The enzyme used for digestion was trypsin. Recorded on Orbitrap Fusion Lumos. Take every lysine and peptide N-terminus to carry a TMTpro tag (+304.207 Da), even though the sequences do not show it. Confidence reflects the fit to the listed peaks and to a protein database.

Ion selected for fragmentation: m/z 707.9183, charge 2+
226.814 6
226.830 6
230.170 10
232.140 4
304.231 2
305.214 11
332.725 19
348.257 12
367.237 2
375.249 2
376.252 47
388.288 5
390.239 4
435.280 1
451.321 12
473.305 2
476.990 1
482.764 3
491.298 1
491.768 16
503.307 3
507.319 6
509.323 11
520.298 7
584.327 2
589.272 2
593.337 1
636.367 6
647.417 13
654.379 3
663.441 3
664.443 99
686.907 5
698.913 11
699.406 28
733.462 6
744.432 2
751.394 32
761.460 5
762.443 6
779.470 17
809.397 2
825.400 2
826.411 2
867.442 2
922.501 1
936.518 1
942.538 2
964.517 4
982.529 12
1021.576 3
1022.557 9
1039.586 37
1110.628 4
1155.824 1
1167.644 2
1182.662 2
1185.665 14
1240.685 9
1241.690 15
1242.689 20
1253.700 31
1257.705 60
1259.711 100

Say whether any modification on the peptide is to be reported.
Yes. Reportable: deamidation on N4.

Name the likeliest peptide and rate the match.
APYN(deam)GRK (high, 98%)

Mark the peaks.
m/z 664.443: y3
m/z 376.252: b1
m/z 1039.586: y6
m/z 751.394: b4
m/z 699.406: p-17^2
m/z 779.470: y4
m/z 647.417: y3-17
m/z 451.321: y1
m/z 348.257: a1
m/z 698.913: p-18^2
m/z 305.214: intact tag
m/z 1022.557: y6-17
m/z 520.298: y6^2
m/z 762.443: y4-17
m/z 636.367: b3
m/z 761.460: y4-18
m/z 390.239: y4^2
m/z 964.517: b6
m/z 482.764: b6^2
m/z 473.305: b2
m/z 942.538: y5
m/z 589.272: int PYN(deam)GR
m/z 936.518: a6